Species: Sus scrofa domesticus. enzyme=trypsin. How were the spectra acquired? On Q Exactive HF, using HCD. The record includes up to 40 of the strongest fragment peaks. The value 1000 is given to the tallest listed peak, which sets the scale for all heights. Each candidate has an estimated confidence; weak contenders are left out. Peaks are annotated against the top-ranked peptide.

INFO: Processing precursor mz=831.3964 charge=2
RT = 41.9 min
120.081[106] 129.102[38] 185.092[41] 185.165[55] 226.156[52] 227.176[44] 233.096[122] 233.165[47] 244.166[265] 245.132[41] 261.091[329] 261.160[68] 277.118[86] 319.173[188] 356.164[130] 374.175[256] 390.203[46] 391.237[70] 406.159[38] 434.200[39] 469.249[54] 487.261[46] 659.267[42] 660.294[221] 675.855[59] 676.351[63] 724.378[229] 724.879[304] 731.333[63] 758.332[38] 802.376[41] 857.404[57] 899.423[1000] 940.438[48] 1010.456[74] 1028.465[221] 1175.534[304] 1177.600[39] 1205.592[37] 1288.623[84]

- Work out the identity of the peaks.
  319.17 → y3+ +SGR
434.20 → y4+ +D
660.29 → y6+ +PE
731.33 → y7+ +A
802.38 → y8+ +A
899.42 → y9+ +P
1028.47 → y10+ +E
1175.53 → y11+ +F
1288.62 → y12+ +L
261.09 → b2+ +EM
374.18 → b3+ +L
487.26 → b4+ +L
1010.46 → y10-H2O+
356.16 → b3-H2O+
469.25 → b4-H2O+
233.10 → a2+
227.18 → int. LL
233.17 → int. LF-CO
245.13 → int. ML
261.16 → int. LF
277.12 → int. FE
390.20 → int. LFE
120.08 → imm. F

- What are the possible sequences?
  EMLLFEPAAPEDSGR (0.99)

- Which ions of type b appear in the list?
  b2, b3 and b4.

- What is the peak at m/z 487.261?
  Assignment for m/z 487.261: b4+, i.e. the first 4 residues (EMLL), charge 1+.

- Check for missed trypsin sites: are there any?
  None present.

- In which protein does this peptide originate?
  Basement membrane-specific heparan sulfate proteoglycan core protein (A0A481BCW8), residues 3360 to 3374 (not unique: other genes encoding it, 12).